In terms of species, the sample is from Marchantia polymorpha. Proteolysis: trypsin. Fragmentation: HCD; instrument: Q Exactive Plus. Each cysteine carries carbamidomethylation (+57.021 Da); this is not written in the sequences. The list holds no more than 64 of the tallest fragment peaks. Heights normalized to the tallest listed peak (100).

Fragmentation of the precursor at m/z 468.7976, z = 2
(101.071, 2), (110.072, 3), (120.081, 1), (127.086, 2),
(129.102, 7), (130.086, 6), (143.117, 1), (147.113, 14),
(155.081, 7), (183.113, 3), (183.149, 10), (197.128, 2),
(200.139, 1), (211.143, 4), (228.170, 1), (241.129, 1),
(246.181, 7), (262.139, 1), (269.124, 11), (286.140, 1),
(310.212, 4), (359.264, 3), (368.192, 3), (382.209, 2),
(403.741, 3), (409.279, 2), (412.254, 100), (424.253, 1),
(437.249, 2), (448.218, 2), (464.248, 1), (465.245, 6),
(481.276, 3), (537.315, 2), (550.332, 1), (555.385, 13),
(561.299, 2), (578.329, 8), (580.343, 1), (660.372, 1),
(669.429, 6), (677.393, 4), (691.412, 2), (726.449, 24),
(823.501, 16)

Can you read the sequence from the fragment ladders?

Precursor m/z 468.7976, charge 2+, neutral mass 935.581 Da.

Reading from the C-terminal end, the y series starts at water plus a proton (19.018):
y1 147.113: +128.095 = K
y2 246.181: +99.068 = V
y3 359.264: +113.083 = L/I
y5 555.385: +196.121 = possibly P + V
y6 669.429: +114.044 = N
y7 726.449: +57.020 = G
y8 823.501: +97.052 = P
Difference between MH+ and the last y ion: 113.09 = L/I

b ladder (N-terminus first), start = proton (1.007):
b2 211.143: +210.136 = possibly L/I + P
b4 382.209: +171.066 = possibly G + N
b6 578.329: +196.120 = possibly P + V
b7 691.412: +113.083 = L/I
How far from the last b ion to MH+ minus water? 227.17 = possibly K + V

Result: LPGN[gap 196.120]LVK, incomplete where a mass is shown. I and L are not distinguished.

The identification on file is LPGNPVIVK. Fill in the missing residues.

Gap 196.120 -> PV (196.121)
The whole peptide comes to 935.580 Da, against 935.581 measured.

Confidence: 0.99
Ion assignments:
* 147.113 = y1+
* 246.181 = y2+
* 359.264 = y3+
* 555.385 = y5+
* 669.429 = y6+
* 726.449 = y7+
* 823.501 = y8+
* 412.254 = y8++
* 211.143 = b2+
* 382.209 = b4+
* 578.329 = b6+
* 691.412 = b7+
* 129.102 = y1-H2O+
* 130.086 = y1-NH3+
* 228.170 = y2-H2O+
* 403.741 = y8-NH3++
* 561.299 = b6-NH3+
* 183.149 = a2+
* 550.332 = a6+
* 127.086 = internal PG-CO
* 155.081 = internal PG
* 197.128 = internal PV
* 269.124 = internal PGN
* 310.212 = internal PVI
* 368.192 = internal GNPV
* 409.279 = internal PVIV
* 424.253 = internal NPVI
* 465.245 = internal PGNPV